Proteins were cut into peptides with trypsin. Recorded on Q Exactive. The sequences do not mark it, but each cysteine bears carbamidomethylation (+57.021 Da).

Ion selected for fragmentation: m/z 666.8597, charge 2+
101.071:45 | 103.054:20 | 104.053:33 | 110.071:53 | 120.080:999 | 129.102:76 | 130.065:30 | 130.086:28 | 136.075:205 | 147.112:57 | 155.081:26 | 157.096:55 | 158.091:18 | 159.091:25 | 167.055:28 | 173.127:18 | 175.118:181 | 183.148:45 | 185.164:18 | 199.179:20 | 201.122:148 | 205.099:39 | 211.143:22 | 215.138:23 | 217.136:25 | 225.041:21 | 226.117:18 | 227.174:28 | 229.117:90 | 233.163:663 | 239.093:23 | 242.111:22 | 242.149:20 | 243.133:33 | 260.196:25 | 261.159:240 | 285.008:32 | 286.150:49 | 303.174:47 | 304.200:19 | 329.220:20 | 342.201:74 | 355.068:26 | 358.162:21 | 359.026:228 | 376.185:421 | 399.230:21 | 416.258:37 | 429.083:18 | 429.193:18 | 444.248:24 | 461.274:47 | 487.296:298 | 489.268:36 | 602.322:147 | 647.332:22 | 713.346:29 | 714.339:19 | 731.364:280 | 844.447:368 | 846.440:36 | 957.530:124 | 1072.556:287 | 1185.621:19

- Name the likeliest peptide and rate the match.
  FLDILEDALQR, 99%

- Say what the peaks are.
  101.07: Q immonium; 120.08: F immonium; 158.09: y1-NH3+; 175.12: y1+; 199.18: int(IL-CO); 201.12: int(LD-CO); 215.14: int(LE-CO); 227.17: int(IL); 229.12: int(LD); 233.16: a2+; 242.15: int(LQ); 243.13: int(LE); 261.16: b2+; 286.15: y2-NH3+; 303.17: y2+; 342.20: int(LDI); 358.16: int(LED); 376.19: b3+; 399.23: y3-NH3+; 416.26: y3+; 429.19: int(LEDA); 461.27: a4+; 487.30: y4+; 489.27: b4+; 602.32: y5+; 714.34: y6-NH3+; 731.36: y6+; 844.45: y7+; 957.53: y8+; 1072.56: y9+

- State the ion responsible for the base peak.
  mz=120.080; ion=F immonium; description=the immonium ion of phenylalanine